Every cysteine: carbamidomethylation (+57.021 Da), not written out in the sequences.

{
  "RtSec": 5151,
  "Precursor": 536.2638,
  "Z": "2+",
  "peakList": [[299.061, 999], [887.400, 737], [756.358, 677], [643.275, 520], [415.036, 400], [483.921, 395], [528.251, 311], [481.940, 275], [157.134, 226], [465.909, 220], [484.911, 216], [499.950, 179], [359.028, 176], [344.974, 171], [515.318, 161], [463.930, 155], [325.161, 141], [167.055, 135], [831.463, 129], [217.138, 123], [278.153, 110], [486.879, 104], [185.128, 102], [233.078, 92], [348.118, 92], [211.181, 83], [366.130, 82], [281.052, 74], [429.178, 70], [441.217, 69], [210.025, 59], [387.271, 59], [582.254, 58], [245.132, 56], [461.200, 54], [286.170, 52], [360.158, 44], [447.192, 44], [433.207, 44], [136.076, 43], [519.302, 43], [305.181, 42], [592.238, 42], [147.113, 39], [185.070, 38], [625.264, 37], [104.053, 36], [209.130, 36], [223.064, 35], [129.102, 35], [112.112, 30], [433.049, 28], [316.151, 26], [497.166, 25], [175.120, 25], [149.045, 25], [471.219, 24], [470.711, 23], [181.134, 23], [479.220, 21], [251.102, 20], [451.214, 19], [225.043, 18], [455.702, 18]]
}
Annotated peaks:
- 147.113: y1
- 278.153: y2
- 441.217: y3
- 528.251: y4
- 643.275: y5
- 756.358: y6
- 887.400: y7
- 185.128: b2
- 129.102: y1-H2O
- 625.264: y5-H2O
- 157.134: a2
- 316.151: internal IDS
- 348.118: internal DSY-H2O
- 360.158: internal MID
- 366.130: internal DSY
- 447.192: internal MIDS
- 497.166: internal DSYM
- 104.053: immonium M
- 136.076: immonium Y
Rank 1: ALMIDSYMK
Conf.: 99%
Other possibilities: none close
Elemental formula: C47H78N10O14S2
Monoisotopic mass: 1070.5140 Da
Error: -0.9 ppm
Bonds covered: 7 of 8
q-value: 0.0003
Source protein: Glycoside hydrolase (CHLRE_03g171050v5, A0A2K3DX29)
Taxon: Chlamydomonas reinhardtii
Precursor neutral mass: 1070.513 Da
Order not shown by the fragments: A1-L2

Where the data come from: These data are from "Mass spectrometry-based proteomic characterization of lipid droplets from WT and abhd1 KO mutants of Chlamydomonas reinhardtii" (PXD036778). Organism of origin: Chlamydomonas reinhardtii. Protease used: trypsin. Note that the instrument was Q Exactive HF.